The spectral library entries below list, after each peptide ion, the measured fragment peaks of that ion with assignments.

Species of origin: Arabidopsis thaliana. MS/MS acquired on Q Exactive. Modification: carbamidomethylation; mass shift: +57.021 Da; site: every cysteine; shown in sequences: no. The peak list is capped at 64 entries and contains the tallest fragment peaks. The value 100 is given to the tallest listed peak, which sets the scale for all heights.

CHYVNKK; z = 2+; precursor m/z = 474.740
68.4897;15 68.4942;13 68.4980;9 68.5010;14 71.0860;14
84.0809;37 [immonium K-NH3] 85.1013;9 110.0712;14 [immonium H] 110.2568;6 129.1020;71 [y1-H2O]
130.0859;24 [y1-NH3] 133.0427;16 [a1] 147.1123;46 [y1] 147.1221;8 149.6109;7
178.0526;16 181.9318;15 207.9482;7 226.1177;19 240.9038;15
243.1451;10 253.0761;17 270.1017;12 [a2] 275.2049;9 [y2] 281.0699;28
290.9500;7 297.9765;100 298.0950;46 [b2] 340.2001;8 368.0179;14
384.0116;16 389.2455;10 [y3] 394.7229;15 [y6++] 395.2296;14 [y6++ 13C] 457.2205;17
461.1599;30 [b3] 465.7343;15 [p-H2O++] 466.2274;23 [p-NH3++] 488.3223;12 [y4] 534.2208;9
552.6458;8 560.2339;12 [b4] 651.3781;27 [y5] 674.2611;9 [b5] 788.2766;8
823.5135;8 938.4561;7
Chance of being right: 0.99

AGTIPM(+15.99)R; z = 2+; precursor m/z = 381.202
57.0706;5 68.2678;4 70.0659;4 [immonium P] 71.0860;4 72.0812;34
74.0605;14 [immonium T] 84.0445;6 84.0811;8 85.1015;3 86.0967;100 [immonium L/I]
101.0710;8 [a2] 105.0337;3 110.0714;3 128.1066;8 129.0657;10 [b2]
129.1021;10 147.1123;7 155.1176;3 157.1331;80 159.0760;4
169.1332;16 173.1281;26 175.1184;15 [y1] 184.1076;7 185.1277;16
187.1437;18 197.1280;9 201.1226;14 202.1201;3 [a3] 207.1111;6
210.1069;12 212.1024;17 [b3-H2O] 215.1390;5 216.1340;4 226.1537;8
227.0488;5 230.1127;22 [b3] 234.1441;14 253.9864;13 254.1490;7 [int(GTI-H2O)]
266.6487;3 [y4++] 272.1597;11 [int(GTI)] 279.0540;4 297.0636;8 297.1911;42
304.6796;3 305.1806;10 315.2014;5 [a4] 325.1855;7 [b4-H2O] 328.1834;3
336.6788;5 [y6-H2O++] 343.1961;4 [b4] 355.2074;62 [y3-CH4SO] 361.2198;5 376.2176;14
419.2057;97 [y3] 468.2921;8 [y4-CH4SO] 474.3022;4 489.3003;3 532.2880;7 [y4]
561.3329;16 569.3390;3 [y5-CH4SO] 576.3334;22 662.3812;5
Chance of being right: 0.98

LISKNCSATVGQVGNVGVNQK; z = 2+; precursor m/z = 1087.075
198.1229;5 [int(SK-H2O)] 199.1799;15 [a2] 216.1337;47 [int(SK)] 227.1747;10 [b2] 243.1085;9 [int(NQ)]
257.1601;6 [y2-H2O] 258.1440;10 [y2-NH3] 275.1705;10 [y2] 314.2065;7 [b3] 355.1608;5
372.1855;12 [y3-NH3] 389.2129;50 [y3] 442.2996;8 [b4] 488.2824;9 [y4] 528.2794;6 [y5-NH3]
538.3352;6 [b5-H2O] 539.3256;5 545.3029;76 [y5] 556.3450;21 [b5] 644.3713;23 [y6]
648.2759;9 716.3738;11 [b6] 758.4158;14 [y7] 761.3616;6 798.4139;6 [y8-NH3]
803.4040;8 [b7] 815.4350;71 [y8] 830.3781;6 848.3889;14 874.4441;15 [b8]
914.5042;31 [y9] 930.4733;15 [y18++] 957.4793;7 [b9-H2O] 964.9800;5 [y19-H2O++] 965.4787;11 [y19-NH3++]
973.9870;44 [y19++] 1025.5308;5 [y10-NH3] 1030.5272;6 [y20++] 1042.5651;9 [y10] 1046.5656;6 [a10]
1056.5485;15 [b10-H2O] 1057.5376;8 [b10-NH3] 1069.5532;8 1074.5603;31 [b10] 1078.0679;16 [p-H2O++]
1078.5614;46 [p-NH3++] 1082.5594;11 [y11-NH3] 1099.5833;100 [y11] 1131.5811;5 [b11] 1132.5521;6
1198.6538;26 [y12] 1259.6416;13 [b12] 1299.6997;34 [y13] 1358.7024;17 [b13] 1370.7357;19 [y14]
1457.7632;28 [y15] 1529.7726;9 [b15] 1600.8044;5 1617.7968;23 [y16] 1628.8367;15 [b16]
1714.8134;6 [y17-NH3] 1731.8455;33 [y17] 1784.9219;9 [b18] 1946.9738;5 [y19]
Chance of being right: 0.99

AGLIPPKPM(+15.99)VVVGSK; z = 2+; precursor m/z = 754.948
115.0210;6 118.7344;5 129.1019;38 [y1-H2O] 130.0648;11 130.0862;8 [y1-NH3]
131.0801;6 136.0754;9 147.1126;13 [y1] 150.9565;7 160.0422;19
175.1186;10 176.0194;19 177.1006;6 178.0526;43 185.1642;11
194.0310;9 210.0252;19 212.0396;17 229.0923;13 242.1488;100 [b3]
242.1716;7 248.0397;15 260.0396;11 291.1670;14 [y3] 293.4933;6
323.2068;14 [int(PPK)] 327.2366;18 [a4] 332.0219;6 339.2012;9 342.1746;8
350.4641;6 355.2330;11 [b4] 390.2355;9 [y4] 460.1981;7 545.8344;22 [y11-CH4SO++]
550.8449;8 577.8325;43 [y11++] 723.4489;8 762.4377;7 808.4716;9
832.4573;11 [y8] 887.5135;10 993.5933;9 1057.6176;8 1066.0077;8
1068.8535;7 1090.6616;33 [y11-CH4SO] 1091.6499;26 [y11-CH4SO 13C] 1154.6600;58 [y11] 1333.3723;8
Chance of being right: 0.99